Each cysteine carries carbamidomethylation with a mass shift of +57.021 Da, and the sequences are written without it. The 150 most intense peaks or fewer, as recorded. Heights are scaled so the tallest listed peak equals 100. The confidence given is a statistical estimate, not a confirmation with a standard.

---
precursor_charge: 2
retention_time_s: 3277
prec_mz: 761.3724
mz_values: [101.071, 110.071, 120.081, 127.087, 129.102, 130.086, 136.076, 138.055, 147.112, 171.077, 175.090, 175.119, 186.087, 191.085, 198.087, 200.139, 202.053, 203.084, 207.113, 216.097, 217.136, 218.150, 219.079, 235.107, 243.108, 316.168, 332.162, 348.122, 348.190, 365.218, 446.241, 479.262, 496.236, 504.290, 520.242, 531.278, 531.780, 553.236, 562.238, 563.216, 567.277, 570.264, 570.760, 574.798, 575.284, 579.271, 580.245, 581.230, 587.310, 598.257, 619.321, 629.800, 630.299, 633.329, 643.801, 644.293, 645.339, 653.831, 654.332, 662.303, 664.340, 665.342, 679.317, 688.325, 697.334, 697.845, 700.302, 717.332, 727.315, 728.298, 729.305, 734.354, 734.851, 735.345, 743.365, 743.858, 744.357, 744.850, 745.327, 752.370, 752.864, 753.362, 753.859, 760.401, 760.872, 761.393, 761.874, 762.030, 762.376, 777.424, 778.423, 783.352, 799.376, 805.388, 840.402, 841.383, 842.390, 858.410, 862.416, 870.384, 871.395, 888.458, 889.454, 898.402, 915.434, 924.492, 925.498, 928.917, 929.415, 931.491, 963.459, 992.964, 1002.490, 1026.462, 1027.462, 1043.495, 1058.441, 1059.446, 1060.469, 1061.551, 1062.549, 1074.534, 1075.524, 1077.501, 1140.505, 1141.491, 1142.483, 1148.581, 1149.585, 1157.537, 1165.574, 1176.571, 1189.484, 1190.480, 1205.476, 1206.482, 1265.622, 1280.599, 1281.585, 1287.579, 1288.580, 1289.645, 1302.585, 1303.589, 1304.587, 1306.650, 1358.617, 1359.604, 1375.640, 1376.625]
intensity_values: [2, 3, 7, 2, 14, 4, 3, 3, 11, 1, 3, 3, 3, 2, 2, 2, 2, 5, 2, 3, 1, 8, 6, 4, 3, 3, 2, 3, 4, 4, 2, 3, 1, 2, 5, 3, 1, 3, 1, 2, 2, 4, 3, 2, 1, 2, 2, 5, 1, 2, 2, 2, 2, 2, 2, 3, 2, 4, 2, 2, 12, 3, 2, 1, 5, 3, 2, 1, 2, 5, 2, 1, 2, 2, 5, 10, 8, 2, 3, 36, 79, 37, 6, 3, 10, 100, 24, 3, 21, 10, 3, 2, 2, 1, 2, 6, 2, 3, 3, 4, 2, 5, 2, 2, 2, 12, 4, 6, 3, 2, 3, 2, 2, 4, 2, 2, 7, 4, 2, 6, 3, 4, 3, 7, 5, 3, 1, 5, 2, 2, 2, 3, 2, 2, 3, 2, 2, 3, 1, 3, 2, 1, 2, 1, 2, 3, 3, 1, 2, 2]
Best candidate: GGAAGGGYAQVLPM[Oxidation]EK (probable)
Mods: oxidation on M14 | Chemical formula: C65H104N18O22S | Calculated monoisotopic mass: 1520.7293 Da | Matched intensity: 28% | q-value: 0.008
Ions assigned:
101.071,imm(Q)
129.102,y(1)-H2O
130.086,y(1)-NH3
136.076,imm(Y)
147.112,y(1)
186.087,b(3)
243.108,AGGG internal
520.242,y(4)
567.277,y(10)-H2O++
633.329,y(5)
752.370,parent-H2O++
752.864,parent-NH3++
753.362,parent-NH3++ M+1
753.859,parent-NH3++ M+2
931.491,y(8)
1002.490,b(12)
1265.622,y(12)
1358.617,b(15)-NH3
1375.640,b(15)
Likely also present: AM[Oxidation]IMGMSSEAGYEK (2+), giving b(2) 219.079, b(3) 332.162, y(4) 496.236, y(7) 783.352, y(8) 870.384, y(10) 1058.441, y(11) 1189.484

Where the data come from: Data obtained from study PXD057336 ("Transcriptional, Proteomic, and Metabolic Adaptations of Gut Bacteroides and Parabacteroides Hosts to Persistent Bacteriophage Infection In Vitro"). Proteins were proteolysed with trypsin. The instrument in this experiment was Orbitrap Exploris 480; ions were fragmented by HCD.